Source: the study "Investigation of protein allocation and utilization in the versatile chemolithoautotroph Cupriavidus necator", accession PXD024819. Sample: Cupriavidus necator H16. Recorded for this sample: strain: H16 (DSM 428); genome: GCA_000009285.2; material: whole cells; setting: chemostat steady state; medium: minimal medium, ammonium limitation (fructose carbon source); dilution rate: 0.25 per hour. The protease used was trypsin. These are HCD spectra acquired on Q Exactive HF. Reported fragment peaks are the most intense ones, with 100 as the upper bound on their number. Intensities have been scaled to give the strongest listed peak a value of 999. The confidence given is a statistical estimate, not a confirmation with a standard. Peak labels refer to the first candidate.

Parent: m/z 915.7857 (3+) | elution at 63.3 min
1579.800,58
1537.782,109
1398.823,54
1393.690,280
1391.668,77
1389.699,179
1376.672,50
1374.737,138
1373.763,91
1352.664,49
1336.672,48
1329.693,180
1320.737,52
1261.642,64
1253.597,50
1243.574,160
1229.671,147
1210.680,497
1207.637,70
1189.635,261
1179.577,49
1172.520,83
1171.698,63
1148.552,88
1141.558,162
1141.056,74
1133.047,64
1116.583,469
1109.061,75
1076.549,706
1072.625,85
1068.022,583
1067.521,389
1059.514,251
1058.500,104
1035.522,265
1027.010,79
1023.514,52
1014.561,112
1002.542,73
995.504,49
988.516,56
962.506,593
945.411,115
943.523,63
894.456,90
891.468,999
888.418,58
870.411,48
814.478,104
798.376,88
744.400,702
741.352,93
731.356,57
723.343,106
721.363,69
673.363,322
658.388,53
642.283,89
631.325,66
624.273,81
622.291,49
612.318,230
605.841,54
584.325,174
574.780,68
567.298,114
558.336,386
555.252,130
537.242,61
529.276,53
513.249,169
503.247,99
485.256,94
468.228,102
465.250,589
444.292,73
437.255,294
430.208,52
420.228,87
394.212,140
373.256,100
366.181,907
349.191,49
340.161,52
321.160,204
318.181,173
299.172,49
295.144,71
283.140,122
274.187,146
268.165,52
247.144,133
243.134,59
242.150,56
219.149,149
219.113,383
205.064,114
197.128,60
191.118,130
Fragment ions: a2 191.118; int. GM[Oxidation] 205.064; b2 219.113; int. FV-CO 219.149; int. FV 247.144; y2 274.187; int. PGQ 283.140; int. LNA 299.172; int. AFV 318.181; int. PGQG 340.161; b3 366.181; y3 373.256; int. FVF 394.212; int. FPGQ 430.208; a4 437.255; y4 444.292; b4 465.250; int. PGQGSQ 555.252; y5 558.336; a5 584.325; b5 612.318; y6 673.363; y7 744.400; y8 891.468; b8 894.456; y9 962.506; y21-CH4SO^2 1035.522; y10-NH3 1059.514; y21^2 1067.521; y21^2 M+1 1068.022; y10 1076.549; y22-CH4SO^2 1109.061; y22^2 1141.056; y22^2 M+1 1141.558; b11-H2O 1148.552; y11 1189.635; b12 1253.597; y13-CH4SO 1329.693; y12 1336.672; b13 1352.664; y13-NH3 1376.672; b14-H2O 1391.668; y13 1393.690; y15 1579.800
Call: FAFVFPGQGSQSVGM[Oxidation]LNAFADNAVVR
Assignment confidence: confident, 99%
Elemental formula: C124H185N33O36S; Explained intensity: 66%; Backbone bonds with an ion: 19 of 25; Protein's organism: Cupriavidus necator